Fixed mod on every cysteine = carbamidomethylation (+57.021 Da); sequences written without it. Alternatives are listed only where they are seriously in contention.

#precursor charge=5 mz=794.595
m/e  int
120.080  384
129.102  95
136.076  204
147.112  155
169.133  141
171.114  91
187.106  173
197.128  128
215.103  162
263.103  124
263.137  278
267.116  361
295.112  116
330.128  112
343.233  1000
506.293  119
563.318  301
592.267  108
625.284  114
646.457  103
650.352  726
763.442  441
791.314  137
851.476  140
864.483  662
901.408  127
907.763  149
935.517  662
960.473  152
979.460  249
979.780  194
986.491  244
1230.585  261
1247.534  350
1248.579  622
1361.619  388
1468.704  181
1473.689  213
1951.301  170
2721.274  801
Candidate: M(+15.99)FSTGNHPVEMLLPLHHLMEAGFDVDVATLSGYPVK - 0.90
Mods: oxidation on M1
Theoretical neutral mass: 3967.9311 Da
Matched intensity: 72%
Bonds covered: 14 of 35
Protein match: Protein/nucleic acid deglycase HchA (hchA, P64312)
Location: 72-107
Organism: Staphylococcus aureus
Order taken from the database: M1-F2, S3-H7, P8-M11, P14-H17, L18-D24, V25-V27, P34-V35
Peak annotations:
343.233,y3
2721.274,b24
650.352,y6
935.517,y9
864.483,y8
763.442,y7
120.080,immonium F
267.116,a2
1247.534,b11
563.318,y5
979.460,b17++
1473.689,b13
136.076,immonium Y
187.106,DV-CO internal
215.103,DV internal
147.112,y1
907.763,b24+++
169.133,PV-CO internal
791.314,b7
197.128,PV internal
263.103,FD internal
506.293,y4
295.112,b2
330.128,DVD internal
129.102,y1-H2O
171.114,VA internal

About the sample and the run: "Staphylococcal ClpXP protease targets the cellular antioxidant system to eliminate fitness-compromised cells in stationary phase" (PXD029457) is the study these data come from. Sample organism: Staphylococcus aureus. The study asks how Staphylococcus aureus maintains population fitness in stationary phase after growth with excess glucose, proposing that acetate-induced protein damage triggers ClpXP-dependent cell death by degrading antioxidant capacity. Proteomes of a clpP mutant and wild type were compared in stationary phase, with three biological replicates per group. The digest was prepared with trypsin. Data were collected on Orbitrap Fusion Lumos.